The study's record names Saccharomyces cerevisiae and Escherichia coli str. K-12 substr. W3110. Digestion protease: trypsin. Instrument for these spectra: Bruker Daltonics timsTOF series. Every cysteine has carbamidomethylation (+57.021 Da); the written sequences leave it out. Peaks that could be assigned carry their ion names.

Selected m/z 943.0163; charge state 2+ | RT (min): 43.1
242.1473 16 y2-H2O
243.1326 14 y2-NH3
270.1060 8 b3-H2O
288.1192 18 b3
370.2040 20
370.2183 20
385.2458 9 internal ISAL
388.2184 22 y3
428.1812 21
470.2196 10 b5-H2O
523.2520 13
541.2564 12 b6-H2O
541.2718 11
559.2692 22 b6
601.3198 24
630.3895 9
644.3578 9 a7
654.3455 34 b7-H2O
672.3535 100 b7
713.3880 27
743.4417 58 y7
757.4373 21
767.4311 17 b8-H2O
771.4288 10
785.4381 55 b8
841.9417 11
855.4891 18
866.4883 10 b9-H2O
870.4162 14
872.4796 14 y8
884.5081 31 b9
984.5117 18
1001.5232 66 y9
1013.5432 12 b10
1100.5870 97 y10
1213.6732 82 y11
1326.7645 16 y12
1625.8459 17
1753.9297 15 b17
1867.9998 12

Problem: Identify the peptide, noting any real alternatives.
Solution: ASEISALIVEEGGKIQQL, firm

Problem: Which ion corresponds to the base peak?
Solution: That peak, m/z 672.3535, is b7: the first 7 residues (ASEISAL), charge 1+.

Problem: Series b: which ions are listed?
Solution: b3, b6, b7, b8, b9, b10 and b17.